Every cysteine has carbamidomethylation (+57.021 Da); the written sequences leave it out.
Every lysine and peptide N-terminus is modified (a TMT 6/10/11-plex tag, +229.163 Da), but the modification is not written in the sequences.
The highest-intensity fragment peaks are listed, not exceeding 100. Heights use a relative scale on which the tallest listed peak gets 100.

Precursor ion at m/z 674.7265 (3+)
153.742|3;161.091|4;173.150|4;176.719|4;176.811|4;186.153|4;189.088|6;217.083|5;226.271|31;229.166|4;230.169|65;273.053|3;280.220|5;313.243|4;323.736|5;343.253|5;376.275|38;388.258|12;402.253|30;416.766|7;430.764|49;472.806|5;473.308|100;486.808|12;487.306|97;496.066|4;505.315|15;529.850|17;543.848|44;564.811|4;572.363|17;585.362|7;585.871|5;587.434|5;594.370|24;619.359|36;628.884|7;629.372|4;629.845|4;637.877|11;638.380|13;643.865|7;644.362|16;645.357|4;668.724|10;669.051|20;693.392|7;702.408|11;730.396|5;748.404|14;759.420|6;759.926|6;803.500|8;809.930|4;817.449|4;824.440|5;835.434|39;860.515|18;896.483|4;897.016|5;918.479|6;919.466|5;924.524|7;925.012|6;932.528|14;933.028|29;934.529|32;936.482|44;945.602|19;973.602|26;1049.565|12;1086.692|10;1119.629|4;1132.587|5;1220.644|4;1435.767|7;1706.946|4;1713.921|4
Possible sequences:
#1 KSEGLITSENEK, 99%
Mods: only the fixed ones
Chemical formula: C79[13C]12H155N18[15N]3O29
Precursor error: -1.8 ppm
Bonds covered: 10 of 11
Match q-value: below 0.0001
Order not shown by the fragments: S2-E3
Labelled peaks:
b5++ 487.31
whole tag 230.17
b4++ 430.76
b6++ 543.85
y6 936.48
y5 835.43
y1 376.28
y3 619.36
b3++ 402.25
b5 973.60
b7++ 594.37
prec-NH3+++ 669.05
b4 860.52
y2 505.32
y4 748.40
y7 1049.57
b9++ 702.41
prec-H2O+++ 668.72
b6 1086.69
b3 803.50
b8-H2O++ 628.88
b7-H2O++ 585.36
b10++ M+1 759.93
internal TS 189.09
y6-H2O 918.48
b10++ 759.42
y4-H2O 730.40
internal SE 217.08
y6-NH3 919.47
b1 587.43
b8-NH3++ 629.37
internal TS-CO 161.09

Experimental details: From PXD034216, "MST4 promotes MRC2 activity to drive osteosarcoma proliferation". Sample: Homo sapiens. The sample: strain: SaOS-2; material: osteosarcoma cells; tmt mix: MST4 overexpression and empty vector control, three replicates each. Proteolytic enzyme: trypsin. Measured on Orbitrap Fusion (HCD).